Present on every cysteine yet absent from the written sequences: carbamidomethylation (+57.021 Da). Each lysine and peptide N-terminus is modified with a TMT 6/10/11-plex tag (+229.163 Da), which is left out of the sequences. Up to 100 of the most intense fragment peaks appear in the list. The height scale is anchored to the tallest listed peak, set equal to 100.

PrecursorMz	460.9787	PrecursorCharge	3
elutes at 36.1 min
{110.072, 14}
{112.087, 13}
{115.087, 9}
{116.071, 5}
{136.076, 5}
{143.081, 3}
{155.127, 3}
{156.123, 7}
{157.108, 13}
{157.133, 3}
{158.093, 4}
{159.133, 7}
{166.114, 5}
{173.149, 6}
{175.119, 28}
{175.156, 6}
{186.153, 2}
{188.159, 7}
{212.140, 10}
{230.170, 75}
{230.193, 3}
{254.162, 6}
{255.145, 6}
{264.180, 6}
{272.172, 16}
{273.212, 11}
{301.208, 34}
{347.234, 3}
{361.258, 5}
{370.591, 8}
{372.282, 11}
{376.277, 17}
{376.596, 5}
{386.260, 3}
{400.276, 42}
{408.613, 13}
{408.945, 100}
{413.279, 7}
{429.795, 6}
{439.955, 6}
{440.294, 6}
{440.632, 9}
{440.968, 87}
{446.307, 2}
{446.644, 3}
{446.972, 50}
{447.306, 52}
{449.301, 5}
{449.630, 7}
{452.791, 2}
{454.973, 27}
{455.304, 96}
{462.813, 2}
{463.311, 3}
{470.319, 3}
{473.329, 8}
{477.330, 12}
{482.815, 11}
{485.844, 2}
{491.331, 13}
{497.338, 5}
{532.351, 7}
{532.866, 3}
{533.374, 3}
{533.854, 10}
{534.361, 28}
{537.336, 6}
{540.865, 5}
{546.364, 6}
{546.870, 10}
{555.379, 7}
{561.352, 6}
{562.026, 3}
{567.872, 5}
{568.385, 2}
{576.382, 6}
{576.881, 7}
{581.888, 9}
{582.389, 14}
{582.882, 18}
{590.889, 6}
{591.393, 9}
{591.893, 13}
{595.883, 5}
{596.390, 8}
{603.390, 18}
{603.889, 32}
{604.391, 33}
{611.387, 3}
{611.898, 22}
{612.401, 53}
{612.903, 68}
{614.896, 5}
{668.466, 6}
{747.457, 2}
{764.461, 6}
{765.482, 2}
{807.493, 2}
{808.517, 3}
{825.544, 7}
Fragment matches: 175.119 (y1+); 272.172 (y2+); 491.331 (y6++); 540.865 (y7++); 301.208 (b1+); 400.276 (b2+); 596.390 (b4+); 477.330 (b5++); 555.379 (b6++); 157.108 (y1-H2O+); 158.093 (y1-NH3+); 254.162 (y2-H2O+); 255.145 (y2-NH3+); 482.815 (y6-NH3++); 532.351 (y7-NH3++); 546.870 (b6-NH3++); 273.212 (a1+); 372.282 (a2+); 454.973 (p-H2O+++); 455.304 (p-NH3+++); 112.087 (imm(R-NH3)); 230.170 (whole tag)
Candidate sequences:
1) AVPVKRPR	99%
Mods: only the fixed ones
Chemical formula: C57[13C]8H115N17[15N]2O13
Matched intensity: 33%
Protein: RNA-binding protein Raly (Raly, Q64012)
Residues: 142-149
Organism: Mus musculus
Measured neutral mass: 1379.914 Da
Stretches of unproven order: P3-V4

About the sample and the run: The sample is from Mus musculus. Experimental condition: material: bone marrow myeloid progenitor cells (Lineage- Sca1- Kit+); genotypes mixed: control (Elp3 floxed) and Elp3-deficient (Elp3 floxed vav-iCre), 3 each. Enzyme used for proteolysis: trypsin. The instrument used was Q Exactive.